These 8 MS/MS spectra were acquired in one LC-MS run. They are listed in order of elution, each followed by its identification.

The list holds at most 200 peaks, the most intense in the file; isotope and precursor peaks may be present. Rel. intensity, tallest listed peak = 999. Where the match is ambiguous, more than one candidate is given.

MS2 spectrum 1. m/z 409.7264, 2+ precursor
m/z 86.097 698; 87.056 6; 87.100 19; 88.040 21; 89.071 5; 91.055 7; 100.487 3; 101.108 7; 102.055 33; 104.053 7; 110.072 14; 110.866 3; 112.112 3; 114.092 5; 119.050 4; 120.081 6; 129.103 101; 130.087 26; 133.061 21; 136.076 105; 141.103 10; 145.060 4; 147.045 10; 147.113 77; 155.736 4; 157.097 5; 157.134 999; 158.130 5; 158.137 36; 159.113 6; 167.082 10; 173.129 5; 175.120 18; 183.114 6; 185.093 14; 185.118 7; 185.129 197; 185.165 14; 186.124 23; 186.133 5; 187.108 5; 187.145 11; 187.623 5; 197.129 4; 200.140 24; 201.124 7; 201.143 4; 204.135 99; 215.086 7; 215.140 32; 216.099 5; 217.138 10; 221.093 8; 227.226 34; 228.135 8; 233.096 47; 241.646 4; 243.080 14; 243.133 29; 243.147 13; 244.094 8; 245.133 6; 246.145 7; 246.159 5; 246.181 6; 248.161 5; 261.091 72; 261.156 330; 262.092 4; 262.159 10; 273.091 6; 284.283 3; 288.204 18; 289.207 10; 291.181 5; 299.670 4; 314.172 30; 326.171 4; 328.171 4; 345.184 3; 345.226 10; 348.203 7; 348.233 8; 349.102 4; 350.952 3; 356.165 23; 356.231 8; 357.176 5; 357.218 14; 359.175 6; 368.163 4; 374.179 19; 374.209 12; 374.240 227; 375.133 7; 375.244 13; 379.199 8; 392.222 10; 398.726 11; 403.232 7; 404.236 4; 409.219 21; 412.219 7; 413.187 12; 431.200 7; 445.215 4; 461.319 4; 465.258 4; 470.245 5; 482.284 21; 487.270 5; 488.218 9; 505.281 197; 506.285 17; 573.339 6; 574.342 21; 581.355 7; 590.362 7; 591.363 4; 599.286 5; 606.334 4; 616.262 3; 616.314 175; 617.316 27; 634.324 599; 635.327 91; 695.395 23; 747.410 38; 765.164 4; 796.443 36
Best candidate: AIEMLGGK 99%
Mods: none
Intensity explained: 84%
From protein: Fumarate hydratase, mitochondrial (fh, Q7SX99)
Location: 160-167
Fragment annotation:
86.10  Imm-L/I
87.10  Imm-L/I isotope
101.11  Imm-K
102.06  Imm-E
104.05  Imm-M
129.10  y1-H2O
130.09  y1-NH3
147.11  y1
157.13  a2
158.14  a2 isotope
185.13  b2
186.12  y2-H2O
186.13  b2 isotope
187.11  y2-NH3
187.62  y4 2+
204.14  y2
215.14  internal-IE-CO
217.14  internal-ML-CO
228.14  internal-LGG
233.10  internal-EM-CO
243.08  internal-EM-H2O
243.13  internal-IE
243.15  y3-H2O
245.13  internal-ML
261.09  internal-EM
261.16  y3
262.09  internal-EM isotope
262.16  y3 isotope
314.17  b3
356.23  y4-H2O
357.22  y4-NH3
359.18  internal-MLGG
374.21  y7 2+
374.24  y4
375.24  y4 isotope
431.20  internal-EMLG
445.22  b4
505.28  y5
506.29  y5 isotope
616.31  y6-H2O
617.32  y6-H2O isotope
634.32  y6
635.33  y6 isotope
747.41  y7
Likely co-fragmented peptide: YGVITNVHVAR, 3+, precursor 410.23. Ions: y1 175.12, b2 221.09, y2 246.16, y3 345.23, y4 482.28, y5 581.36, y6 695.40, y7 796.44

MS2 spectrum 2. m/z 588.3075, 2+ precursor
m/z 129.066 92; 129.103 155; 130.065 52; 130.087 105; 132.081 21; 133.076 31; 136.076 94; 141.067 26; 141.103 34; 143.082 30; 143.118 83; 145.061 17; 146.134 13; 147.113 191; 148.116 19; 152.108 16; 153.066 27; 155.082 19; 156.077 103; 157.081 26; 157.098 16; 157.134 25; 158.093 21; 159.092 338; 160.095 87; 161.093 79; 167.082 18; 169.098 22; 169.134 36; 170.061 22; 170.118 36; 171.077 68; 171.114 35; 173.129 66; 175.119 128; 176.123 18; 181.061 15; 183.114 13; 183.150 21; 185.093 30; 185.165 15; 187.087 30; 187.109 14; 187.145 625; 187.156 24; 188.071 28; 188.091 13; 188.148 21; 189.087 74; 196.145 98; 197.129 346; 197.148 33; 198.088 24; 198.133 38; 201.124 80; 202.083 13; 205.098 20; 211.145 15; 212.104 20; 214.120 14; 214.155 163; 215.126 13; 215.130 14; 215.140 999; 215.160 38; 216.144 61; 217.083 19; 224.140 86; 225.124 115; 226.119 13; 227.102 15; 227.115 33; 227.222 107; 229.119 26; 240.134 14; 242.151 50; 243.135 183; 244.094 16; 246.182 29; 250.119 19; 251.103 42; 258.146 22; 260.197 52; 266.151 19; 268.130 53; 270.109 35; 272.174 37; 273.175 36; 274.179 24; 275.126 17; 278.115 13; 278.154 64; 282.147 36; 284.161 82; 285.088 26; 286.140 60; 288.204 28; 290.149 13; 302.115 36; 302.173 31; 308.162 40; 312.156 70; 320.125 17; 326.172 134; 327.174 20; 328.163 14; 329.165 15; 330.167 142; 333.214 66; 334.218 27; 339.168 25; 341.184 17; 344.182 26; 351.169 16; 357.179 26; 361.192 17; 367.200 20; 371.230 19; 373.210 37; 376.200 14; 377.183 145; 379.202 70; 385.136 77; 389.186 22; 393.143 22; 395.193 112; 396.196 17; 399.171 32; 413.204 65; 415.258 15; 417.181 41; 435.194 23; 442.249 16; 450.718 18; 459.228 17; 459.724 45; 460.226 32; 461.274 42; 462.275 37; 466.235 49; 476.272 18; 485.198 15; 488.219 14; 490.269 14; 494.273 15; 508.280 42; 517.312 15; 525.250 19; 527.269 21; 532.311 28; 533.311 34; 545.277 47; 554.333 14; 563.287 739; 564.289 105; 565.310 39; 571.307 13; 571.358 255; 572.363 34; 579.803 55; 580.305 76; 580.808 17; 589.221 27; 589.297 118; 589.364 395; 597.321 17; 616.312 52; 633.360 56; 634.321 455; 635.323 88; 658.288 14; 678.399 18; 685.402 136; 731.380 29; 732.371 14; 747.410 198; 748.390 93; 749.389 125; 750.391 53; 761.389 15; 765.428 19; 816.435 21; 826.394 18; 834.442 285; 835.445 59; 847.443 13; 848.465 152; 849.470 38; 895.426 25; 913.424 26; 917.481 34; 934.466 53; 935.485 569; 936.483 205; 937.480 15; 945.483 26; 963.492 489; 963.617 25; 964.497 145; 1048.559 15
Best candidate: QLWDTAQSVK 90%
Mods: none
Intensity explained: 13%
Fragment annotation:
129.10  y1-H2O
130.09  y1-NH3
147.11  y1
148.12  y1 isotope
159.09  Imm-W
160.10  Imm-W isotope
214.16  a2
224.14  b2-H2O
225.12  b2-NH3
242.15  b2
246.18  y2
258.15  y5-NH3 2+
333.21  y3
334.22  y3 isotope
459.23  y8-NH3 2+
461.27  y4
525.25  b4-H2O
532.31  y5
633.36  y6
748.39  y7
934.47  y8

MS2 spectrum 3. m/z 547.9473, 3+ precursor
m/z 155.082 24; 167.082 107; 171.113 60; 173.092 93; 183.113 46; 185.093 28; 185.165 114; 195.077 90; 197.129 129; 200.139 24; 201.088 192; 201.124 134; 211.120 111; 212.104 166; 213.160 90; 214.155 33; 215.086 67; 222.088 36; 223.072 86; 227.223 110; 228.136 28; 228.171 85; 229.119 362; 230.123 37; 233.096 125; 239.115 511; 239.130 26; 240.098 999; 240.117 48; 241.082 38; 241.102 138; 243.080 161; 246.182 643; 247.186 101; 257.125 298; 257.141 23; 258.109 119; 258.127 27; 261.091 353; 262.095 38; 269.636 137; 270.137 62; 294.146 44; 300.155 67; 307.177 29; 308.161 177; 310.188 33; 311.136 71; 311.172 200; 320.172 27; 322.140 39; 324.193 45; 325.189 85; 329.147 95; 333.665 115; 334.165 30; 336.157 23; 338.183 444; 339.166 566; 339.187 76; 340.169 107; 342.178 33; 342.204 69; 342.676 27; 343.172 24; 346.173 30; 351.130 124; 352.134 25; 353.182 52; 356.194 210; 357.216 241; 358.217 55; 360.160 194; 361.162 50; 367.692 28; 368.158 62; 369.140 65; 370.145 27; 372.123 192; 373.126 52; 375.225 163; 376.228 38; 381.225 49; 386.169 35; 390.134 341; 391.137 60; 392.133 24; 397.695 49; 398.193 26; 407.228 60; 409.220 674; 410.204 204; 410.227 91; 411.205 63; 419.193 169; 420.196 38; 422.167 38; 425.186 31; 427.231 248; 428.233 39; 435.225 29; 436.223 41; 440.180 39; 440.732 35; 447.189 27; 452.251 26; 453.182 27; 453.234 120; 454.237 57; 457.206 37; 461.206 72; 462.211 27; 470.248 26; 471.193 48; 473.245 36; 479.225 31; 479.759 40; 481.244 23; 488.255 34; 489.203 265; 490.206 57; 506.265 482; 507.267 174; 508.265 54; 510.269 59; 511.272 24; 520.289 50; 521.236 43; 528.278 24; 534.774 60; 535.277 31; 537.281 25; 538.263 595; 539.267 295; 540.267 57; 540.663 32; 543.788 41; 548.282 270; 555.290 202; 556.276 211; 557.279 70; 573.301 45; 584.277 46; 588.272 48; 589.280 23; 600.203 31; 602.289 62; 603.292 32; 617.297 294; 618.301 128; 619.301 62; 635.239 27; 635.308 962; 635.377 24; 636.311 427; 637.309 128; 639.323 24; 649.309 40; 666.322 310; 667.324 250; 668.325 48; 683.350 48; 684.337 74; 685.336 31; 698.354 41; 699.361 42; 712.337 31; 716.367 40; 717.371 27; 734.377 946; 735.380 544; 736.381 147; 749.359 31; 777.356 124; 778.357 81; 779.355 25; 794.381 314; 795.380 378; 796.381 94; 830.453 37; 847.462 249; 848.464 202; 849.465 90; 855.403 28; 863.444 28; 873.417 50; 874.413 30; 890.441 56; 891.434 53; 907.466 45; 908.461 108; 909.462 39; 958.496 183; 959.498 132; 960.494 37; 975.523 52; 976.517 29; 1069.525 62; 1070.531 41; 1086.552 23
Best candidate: [Gln->pyro-Glu]-QQVAEQQLVEMEVK 90%
Mods: cyclisation to pyroglutamate on the N-terminus
Intensity explained: 48%
From protein: Myosin-9 isoform X1 (myh9b, A0AC58J082)
Location: 864-877
Fragment annotation:
212.10  a2
222.09  b2-H2O
223.07  b2-NH3
228.17  y2-H2O
240.10  b2
241.10  b2 isotope
246.18  y2
247.19  y2 isotope
300.16  internal-VAE
311.14  internal-AEQ-H2O
311.17  a3
322.14  b3-NH3
324.19  internal-LVE-H2O
329.15  internal-AEQ
339.17  b3
340.17  b3 isotope
342.20  internal-LVE
357.22  y3-H2O
358.22  y3-H2O isotope
360.16  internal-VEM
361.16  internal-VEM isotope
367.69  y6 2+
368.16  internal-EQQ-H2O
372.12  internal-EME-H2O
373.13  internal-EME-H2O isotope
375.23  y3
376.23  y3 isotope
386.17  internal-EQQ
390.13  internal-EME
391.14  internal-EME isotope
410.20  b4
411.21  b4 isotope
435.23  y11 3+
457.21  internal-AEQQ
473.25  internal-LVEM
488.26  y4-H2O
489.20  internal-VEME
490.21  internal-VEME isotope
506.27  y4
507.27  y4 isotope
521.24  b5-H2O
617.30  y5-H2O
618.30  y5-H2O isotope
619.30  y5-H2O 2nd isotope
635.31  y5
636.31  y5 isotope
637.31  y5 2nd isotope
716.37  y6-H2O
717.37  y6-H2O isotope
734.38  y6
735.38  y6 isotope
736.38  y6 2nd isotope
777.36  b7-H2O
778.36  b7-H2O isotope
779.36  b7-H2O 2nd isotope
847.46  y7
848.46  y7 isotope
849.47  y7 2nd isotope
890.44  b8-H2O
958.50  y8-NH3
959.50  y8-NH3 isotope
960.49  y8-NH3 2nd isotope
975.52  y8
1086.55  y9-NH3

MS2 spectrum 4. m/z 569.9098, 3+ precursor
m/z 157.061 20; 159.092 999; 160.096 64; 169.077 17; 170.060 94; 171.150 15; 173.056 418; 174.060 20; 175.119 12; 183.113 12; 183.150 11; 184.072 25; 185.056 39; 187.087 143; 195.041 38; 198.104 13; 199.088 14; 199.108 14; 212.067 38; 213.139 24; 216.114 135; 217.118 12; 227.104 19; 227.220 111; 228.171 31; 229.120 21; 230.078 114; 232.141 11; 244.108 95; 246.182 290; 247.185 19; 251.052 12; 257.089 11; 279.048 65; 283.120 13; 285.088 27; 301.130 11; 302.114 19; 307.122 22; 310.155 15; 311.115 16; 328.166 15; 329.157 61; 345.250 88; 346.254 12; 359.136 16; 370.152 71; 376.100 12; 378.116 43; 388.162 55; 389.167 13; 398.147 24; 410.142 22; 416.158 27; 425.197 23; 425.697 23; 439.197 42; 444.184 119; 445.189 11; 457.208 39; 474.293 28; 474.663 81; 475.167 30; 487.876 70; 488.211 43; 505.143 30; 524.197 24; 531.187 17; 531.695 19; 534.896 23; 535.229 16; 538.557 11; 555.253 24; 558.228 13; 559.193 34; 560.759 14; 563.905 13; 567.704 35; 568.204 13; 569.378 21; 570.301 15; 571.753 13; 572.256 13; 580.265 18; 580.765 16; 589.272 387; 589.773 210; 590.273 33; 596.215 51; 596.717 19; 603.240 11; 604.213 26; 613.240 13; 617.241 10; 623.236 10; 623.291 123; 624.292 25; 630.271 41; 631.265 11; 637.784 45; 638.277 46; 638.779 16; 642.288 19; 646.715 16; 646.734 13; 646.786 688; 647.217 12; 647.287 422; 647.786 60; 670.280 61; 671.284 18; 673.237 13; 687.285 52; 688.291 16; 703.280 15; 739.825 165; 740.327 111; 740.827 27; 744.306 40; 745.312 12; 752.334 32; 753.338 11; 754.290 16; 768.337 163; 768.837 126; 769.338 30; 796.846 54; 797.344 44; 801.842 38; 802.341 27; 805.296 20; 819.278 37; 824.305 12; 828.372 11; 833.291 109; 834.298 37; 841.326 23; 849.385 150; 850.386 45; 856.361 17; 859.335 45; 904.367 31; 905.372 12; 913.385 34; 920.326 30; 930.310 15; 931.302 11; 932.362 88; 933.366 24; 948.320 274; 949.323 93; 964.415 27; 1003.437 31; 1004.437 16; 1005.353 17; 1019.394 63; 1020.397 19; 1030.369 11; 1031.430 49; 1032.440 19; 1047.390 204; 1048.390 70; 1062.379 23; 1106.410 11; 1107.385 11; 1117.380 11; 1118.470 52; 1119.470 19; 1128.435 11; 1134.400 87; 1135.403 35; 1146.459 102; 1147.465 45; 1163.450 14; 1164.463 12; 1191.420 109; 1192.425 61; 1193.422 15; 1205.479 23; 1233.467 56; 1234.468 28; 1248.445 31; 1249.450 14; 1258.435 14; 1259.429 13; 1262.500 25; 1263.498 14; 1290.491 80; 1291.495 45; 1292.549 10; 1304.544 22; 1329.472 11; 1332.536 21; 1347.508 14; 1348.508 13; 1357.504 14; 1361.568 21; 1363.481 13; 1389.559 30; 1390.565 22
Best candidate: DGGWDGRDPEC[+45.9877]EVVK 90%
From protein: Regulator of complement activation group 2 gene 1 isoform X1 (rca2.1, A0A8M2B906)
Location: 136-150
Fragment annotation:
159.09  Imm-W
160.10  Imm-W isotope
173.06  b2
174.06  b2 isotope
199.11  internal-PE-CO
212.07  b3-H2O
216.11  internal-GW-CO
217.12  internal-GW-CO isotope
227.10  internal-PE
228.17  y2-H2O
229.12  internal-EV
230.08  b3
244.11  internal-GW
246.18  y2
247.19  y2 isotope
251.05  internal-EC[+45.9877]-CO
279.05  internal-EC[+45.9877]
301.13  internal-GGW
302.11  internal-WD
329.16  internal-DGR
345.25  y3
346.25  y3 isotope
359.14  internal-GWD
376.10  internal-PEC[+45.9877]
378.12  internal-C[+45.9877]EV
388.16  a4
389.17  a4 isotope
398.15  b4-H2O
416.16  b4
425.20  y7 2+
425.70  y7 2+ isotope
444.18  internal-DGRD
445.19  internal-DGRD isotope
474.29  y4
505.14  internal-PEC[+45.9877]E
531.19  b5
560.76  y9 2+
563.91  precursor-H2O 3+
580.27  y10-H2O 2+
580.77  y10-H2O 2+ isotope
589.27  y10 2+
589.77  y10 2+ isotope
590.27  y10 2+ 2nd isotope
604.21  internal-PEC[+45.9877]EV
623.29  y5
624.29  y5 isotope
637.78  y11-H2O 2+
638.28  y11-NH3 2+
638.78  y11-NH3 2+ isotope
646.79  y11 2+
647.29  y11 2+ isotope
647.79  y11 2+ 2nd isotope
673.24  b12-H2O 2+
703.28  internal-PEC[+45.9877]EVV
739.83  y12 2+
740.33  y12 2+ isotope
740.83  y12 2+ 2nd isotope
744.31  b7
745.31  b7 isotope
752.33  y6
753.34  y6 isotope
768.34  y13 2+
768.84  y13 2+ isotope
769.34  y13 2+ 2nd isotope
796.85  y14 2+
797.34  y14 2+ isotope
841.33  b8-H2O
849.39  y7
850.39  y7 isotope
859.34  b8
964.42  y8
1363.48  b12

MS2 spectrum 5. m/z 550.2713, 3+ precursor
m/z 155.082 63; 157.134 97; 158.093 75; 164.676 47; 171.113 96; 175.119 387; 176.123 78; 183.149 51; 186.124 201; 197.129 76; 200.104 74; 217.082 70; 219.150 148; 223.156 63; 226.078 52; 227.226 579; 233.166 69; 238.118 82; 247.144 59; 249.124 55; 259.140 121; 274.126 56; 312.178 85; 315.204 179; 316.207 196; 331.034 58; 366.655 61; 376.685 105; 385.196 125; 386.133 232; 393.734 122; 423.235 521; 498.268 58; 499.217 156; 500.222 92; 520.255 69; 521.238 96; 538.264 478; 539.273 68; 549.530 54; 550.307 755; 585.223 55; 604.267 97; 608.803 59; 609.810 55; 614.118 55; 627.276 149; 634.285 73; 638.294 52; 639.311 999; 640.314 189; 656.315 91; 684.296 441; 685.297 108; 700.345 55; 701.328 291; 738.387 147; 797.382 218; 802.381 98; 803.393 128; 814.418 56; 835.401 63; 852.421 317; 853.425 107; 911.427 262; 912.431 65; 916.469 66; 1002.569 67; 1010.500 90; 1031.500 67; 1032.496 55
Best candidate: VC[+45.9877]HLQGINVTDFTR 90%
From protein: Myosin-11a isoform X1 (myh11a, A0A8M9QFE6)
Location: 388-401
Fragment annotation:
158.09  y1-NH3
171.11  internal-GI
175.12  y1
176.12  y1 isotope
217.08  internal-TD
249.12  internal-FT
259.14  y2-NH3
386.13  b3
423.24  y3
499.22  b4
500.22  b4 isotope
520.26  y4-H2O
521.24  y4-NH3
538.26  y4
627.28  b5
639.31  y5
640.31  y5 isotope
684.30  b6
685.30  b6 isotope
738.39  y6
797.38  b7
835.40  y7-NH3
852.42  y7
853.43  y7 isotope
911.43  b8
912.43  b8 isotope
1010.50  b9

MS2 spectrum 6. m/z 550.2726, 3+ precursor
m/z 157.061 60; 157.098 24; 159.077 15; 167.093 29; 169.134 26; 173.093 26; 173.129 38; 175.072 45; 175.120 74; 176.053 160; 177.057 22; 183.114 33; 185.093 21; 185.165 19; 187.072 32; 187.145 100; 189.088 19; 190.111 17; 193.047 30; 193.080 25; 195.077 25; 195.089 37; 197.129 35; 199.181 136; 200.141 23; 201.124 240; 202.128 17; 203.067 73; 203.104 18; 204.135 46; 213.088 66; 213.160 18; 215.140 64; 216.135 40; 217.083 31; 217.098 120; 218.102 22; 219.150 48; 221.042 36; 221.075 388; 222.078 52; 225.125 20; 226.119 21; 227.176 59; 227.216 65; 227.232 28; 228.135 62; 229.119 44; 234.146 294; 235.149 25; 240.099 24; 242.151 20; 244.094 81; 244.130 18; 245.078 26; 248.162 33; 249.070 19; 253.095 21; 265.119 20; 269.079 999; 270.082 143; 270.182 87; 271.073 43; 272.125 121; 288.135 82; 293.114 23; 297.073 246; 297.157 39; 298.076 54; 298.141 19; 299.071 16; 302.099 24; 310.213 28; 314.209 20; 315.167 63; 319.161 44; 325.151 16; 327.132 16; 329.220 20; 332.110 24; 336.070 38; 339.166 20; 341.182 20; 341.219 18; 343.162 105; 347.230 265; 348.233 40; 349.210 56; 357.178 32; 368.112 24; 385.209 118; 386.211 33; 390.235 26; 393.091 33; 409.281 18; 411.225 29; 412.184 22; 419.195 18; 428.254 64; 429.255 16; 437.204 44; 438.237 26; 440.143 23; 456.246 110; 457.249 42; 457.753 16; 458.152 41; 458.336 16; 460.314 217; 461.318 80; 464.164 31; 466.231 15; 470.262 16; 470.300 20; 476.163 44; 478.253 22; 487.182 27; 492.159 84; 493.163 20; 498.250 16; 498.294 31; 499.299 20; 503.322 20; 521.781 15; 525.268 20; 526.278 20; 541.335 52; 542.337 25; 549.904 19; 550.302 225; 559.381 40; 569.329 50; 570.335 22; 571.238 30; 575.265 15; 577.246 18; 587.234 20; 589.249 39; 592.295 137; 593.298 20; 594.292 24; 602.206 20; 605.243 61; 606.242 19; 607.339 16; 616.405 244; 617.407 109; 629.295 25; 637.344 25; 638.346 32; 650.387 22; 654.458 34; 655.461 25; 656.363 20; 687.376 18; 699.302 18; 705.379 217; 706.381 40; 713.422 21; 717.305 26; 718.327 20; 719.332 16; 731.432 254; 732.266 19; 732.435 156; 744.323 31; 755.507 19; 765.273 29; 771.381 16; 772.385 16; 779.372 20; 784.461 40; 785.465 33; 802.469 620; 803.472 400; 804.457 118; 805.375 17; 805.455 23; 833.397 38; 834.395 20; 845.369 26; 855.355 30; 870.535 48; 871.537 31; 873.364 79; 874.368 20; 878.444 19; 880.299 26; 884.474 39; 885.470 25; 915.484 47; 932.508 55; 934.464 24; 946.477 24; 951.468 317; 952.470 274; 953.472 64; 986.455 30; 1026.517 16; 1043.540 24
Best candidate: SDEGSLQQVINETTK 90%
Mods: none
Intensity explained: 11%
From protein: Mitochondrial carrier homolog 2 (mtch2, Q9PUL9)
Location: 109-123
Fragment annotation:
175.07  a2
203.07  b2
248.16  y2
288.14  y5-NH3 2+
332.11  b3
349.21  y3
458.15  b5-H2O
476.16  b5
478.25  y4
521.78  y9-H2O 2+
571.24  b6-H2O
575.27  y5-NH3
589.25  b6
592.30  y5
593.30  y5 isotope
687.38  y6-H2O
699.30  b7-H2O
705.38  y6
706.38  y6 isotope
717.31  b7
772.39  y14-H2O 2+
804.46  y7
805.46  y7 isotope
845.37  b8
915.48  y8-NH3
932.51  y8
1043.54  y9-NH3
Likely co-fragmented peptide: DLDTPVLVVK, 2+, precursor 549.82. Ions: b2 229.12, y4 458.34, y6 654.46, y7 755.51, y8 870.54

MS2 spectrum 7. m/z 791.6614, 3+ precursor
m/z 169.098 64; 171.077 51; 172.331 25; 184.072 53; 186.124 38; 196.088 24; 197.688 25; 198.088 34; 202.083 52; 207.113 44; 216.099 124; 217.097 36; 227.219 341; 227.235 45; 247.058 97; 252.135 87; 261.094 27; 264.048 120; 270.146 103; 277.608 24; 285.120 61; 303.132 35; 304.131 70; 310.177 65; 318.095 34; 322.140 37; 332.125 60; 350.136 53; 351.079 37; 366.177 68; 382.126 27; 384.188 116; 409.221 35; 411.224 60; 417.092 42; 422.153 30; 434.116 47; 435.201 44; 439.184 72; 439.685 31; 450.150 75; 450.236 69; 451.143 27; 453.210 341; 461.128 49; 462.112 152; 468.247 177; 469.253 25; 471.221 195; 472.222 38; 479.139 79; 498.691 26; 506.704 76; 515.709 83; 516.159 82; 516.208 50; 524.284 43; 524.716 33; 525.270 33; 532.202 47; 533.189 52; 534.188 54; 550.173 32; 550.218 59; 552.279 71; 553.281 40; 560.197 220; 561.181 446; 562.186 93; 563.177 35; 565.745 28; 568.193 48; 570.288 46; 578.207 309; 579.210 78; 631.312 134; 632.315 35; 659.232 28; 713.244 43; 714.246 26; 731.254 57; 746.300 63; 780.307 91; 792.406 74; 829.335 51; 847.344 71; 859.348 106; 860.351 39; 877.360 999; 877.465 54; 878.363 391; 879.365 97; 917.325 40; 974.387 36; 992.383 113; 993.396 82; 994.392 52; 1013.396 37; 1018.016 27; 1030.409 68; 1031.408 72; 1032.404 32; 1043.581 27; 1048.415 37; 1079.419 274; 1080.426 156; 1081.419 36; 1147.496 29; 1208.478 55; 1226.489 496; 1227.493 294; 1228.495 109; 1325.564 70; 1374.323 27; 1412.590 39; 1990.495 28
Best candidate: QSC[+45.9877]NVPATNSVFSDPC[+45.9877]YGTYK 90%
Fragment annotation:
169.10  internal-PA
184.07  internal-NS-H2O
198.09  b2-H2O
202.08  internal-NS
216.10  b2
247.06  internal-PC[+45.9877]
252.14  internal-PAT-H2O
264.05  internal-C[+45.9877]N
270.15  internal-PAT
285.12  internal-TNS-H2O
303.13  internal-TNS
304.13  internal-YGT-H2O
310.18  y2
322.14  internal-YGT
332.13  internal-FSD-H2O
350.14  internal-FSD
351.08  internal-SC[+45.9877]N
384.19  internal-PATN
411.22  y3
439.18  y7 2+
439.69  y7 2+ isotope
450.15  internal-SC[+45.9877]NV
450.24  y4-H2O
451.14  a4
461.13  b4-H2O
462.11  b4-NH3
468.25  y4
469.25  y4 isotope
471.22  internal-PATNS
472.22  internal-PATNS isotope
479.14  b4
560.20  b5-H2O
561.18  b5-NH3
562.19  b5-NH3 isotope
568.19  internal-PC[+45.9877]YGT
570.29  internal-PATNSV
578.21  b5
579.21  b5 isotope
631.31  y5
632.32  y5 isotope
731.25  internal-PC[+45.9877]YGTY
746.30  b7
780.31  y6
829.34  b8-H2O
847.34  b8
859.35  y7-H2O
860.35  y7-H2O isotope
877.36  y7
878.36  y7 isotope
879.37  y7 2nd isotope
992.38  y8
1030.41  b10-H2O
1031.41  b10-H2O isotope
1032.40  b10-H2O 2nd isotope
1048.42  b10
1079.42  y9
1080.43  y9 isotope
1147.50  b11
1208.48  y10-H2O
1226.49  y10
1227.49  y10 isotope
1228.50  y10 2nd isotope
1325.56  y11
1412.59  y12

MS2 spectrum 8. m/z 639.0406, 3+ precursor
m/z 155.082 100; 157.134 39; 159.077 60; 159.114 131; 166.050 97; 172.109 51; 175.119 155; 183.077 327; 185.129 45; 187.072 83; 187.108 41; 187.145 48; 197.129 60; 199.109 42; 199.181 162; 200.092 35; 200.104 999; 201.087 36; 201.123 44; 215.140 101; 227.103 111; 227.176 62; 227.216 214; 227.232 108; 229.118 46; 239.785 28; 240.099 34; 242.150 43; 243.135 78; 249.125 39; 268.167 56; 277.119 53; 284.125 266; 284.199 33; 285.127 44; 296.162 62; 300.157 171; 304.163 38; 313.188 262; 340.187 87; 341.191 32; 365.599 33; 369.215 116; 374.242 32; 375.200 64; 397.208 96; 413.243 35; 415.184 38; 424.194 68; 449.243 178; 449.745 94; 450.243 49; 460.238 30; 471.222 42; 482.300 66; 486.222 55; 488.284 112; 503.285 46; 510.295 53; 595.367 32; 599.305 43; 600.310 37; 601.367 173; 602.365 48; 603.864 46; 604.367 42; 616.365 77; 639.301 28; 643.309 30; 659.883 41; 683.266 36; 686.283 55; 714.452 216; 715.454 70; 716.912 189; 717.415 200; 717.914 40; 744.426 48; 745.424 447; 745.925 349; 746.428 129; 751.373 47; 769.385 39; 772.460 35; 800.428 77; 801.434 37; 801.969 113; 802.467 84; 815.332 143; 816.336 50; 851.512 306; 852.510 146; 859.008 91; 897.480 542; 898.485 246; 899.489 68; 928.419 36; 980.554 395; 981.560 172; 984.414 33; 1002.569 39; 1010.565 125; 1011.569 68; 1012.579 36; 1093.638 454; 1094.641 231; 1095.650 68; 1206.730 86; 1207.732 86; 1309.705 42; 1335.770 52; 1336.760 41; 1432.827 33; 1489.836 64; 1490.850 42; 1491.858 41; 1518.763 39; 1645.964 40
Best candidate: AQLIGPEILEHLLLAER 99%
Mods: none
Intensity explained: 63%
From protein: Epiplakin isoform X1 (eppk1, A0AC58HX54)
Location: 1292-1308
Fragment annotation:
155.08  internal-GP
157.13  internal-LA-CO
172.11  a2
175.12  y1
183.08  b2-NH3
185.13  internal-LA
199.11  internal-PE-CO
199.18  internal-LI-CO
200.10  b2
201.09  internal-AE
215.14  internal-EI-CO
227.10  internal-PE
227.18  internal-LI
242.15  internal-QL
243.14  internal-EI
268.17  internal-IGP
284.13  internal-GPE
284.20  internal-LIG
285.13  internal-GPE isotope
296.16  b3-NH3
304.16  y2
313.19  b3
340.19  internal-PEI
341.19  internal-PEI isotope
375.20  y3
397.21  internal-IGPE
488.28  y4
601.37  y5
602.37  y5 isotope
603.86  y10 2+
604.37  y10 2+ isotope
714.45  y6
715.45  y6 isotope
716.91  y12 2+
717.42  y12 2+ isotope
717.91  y12 2+ 2nd isotope
745.42  y13 2+
745.93  y13 2+ isotope
746.43  y13 2+ 2nd isotope
801.97  y14 2+
802.47  y14 2+ isotope
851.51  y7
852.51  y7 isotope
980.55  y8
981.56  y8 isotope
1093.64  y9
1094.64  y9 isotope
1095.65  y9 2nd isotope
1206.73  y10
1207.73  y10 isotope
1335.77  y11
1432.83  y12
1489.84  y13
1490.85  y13 isotope
1491.86  y13 2nd isotope

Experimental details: organism=Danio rerio. Digest: trypsin. Precursor fragmentation: HCD.